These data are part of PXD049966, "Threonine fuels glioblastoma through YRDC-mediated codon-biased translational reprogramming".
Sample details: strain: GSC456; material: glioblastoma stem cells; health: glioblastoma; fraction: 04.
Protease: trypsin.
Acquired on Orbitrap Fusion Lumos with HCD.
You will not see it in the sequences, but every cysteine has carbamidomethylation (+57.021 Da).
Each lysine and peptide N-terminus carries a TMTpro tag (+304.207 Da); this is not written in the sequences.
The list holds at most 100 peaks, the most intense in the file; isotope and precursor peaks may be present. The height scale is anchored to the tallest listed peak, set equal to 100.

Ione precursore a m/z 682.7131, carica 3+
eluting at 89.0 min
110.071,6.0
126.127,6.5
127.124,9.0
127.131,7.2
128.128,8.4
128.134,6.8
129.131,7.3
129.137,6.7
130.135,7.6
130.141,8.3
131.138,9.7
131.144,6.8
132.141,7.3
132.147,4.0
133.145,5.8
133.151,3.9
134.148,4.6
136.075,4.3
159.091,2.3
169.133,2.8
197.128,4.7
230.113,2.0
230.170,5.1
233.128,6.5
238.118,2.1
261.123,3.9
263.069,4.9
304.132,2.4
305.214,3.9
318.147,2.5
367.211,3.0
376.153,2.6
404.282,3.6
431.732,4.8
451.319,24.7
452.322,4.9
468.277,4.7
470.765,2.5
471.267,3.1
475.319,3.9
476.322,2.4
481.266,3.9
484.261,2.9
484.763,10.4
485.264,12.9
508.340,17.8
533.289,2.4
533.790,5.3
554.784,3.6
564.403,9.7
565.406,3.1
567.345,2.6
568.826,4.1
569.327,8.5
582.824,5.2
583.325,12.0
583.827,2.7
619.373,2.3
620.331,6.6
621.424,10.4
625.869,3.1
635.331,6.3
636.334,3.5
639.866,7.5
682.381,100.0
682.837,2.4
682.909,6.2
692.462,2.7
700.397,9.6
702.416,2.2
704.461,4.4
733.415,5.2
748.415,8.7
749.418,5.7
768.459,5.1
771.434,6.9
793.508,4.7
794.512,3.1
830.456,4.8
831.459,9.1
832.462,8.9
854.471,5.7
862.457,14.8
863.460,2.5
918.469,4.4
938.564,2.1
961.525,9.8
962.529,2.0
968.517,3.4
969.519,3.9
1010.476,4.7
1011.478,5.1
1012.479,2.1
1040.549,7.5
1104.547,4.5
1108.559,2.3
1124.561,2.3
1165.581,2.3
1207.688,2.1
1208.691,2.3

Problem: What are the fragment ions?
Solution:
* 451.319 = y1
* 508.340 = y2
* 621.424 = y3
* 768.459 = y4
* 938.564 = y6
* 533.289 = y12^3
* 620.331 = b4
* 733.415 = b5
* 862.457 = b6
* 961.525 = b7
* 1108.559 = b8
* 1165.581 = b9
* 704.461 = y4-CH4SO
* 304.132 = internal-VM[+15.9949]G
* 318.147 = internal-M[+15.9949]GL
* 376.153 = internal-EVM[+15.9949]
* 305.214 = cleaved tag
* 126.127 = reporter
* 127.124 = reporter
* 127.131 = reporter
* 128.128 = reporter
* 128.134 = reporter
* 129.131 = reporter
* 129.137 = reporter
* 130.135 = reporter
* 130.141 = reporter
* 131.138 = reporter
* 131.144 = reporter
* 132.141 = reporter
* 132.147 = reporter
* 133.145 = reporter
* 133.151 = reporter
* 134.148 = reporter
* 452.322 = y1 iso1
* 863.460 = b6 iso1
* 962.529 = b7 iso1

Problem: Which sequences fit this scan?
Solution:
- SGGNLEVM[+15.9949]GLM[+15.9949]LGK (prob. 99%)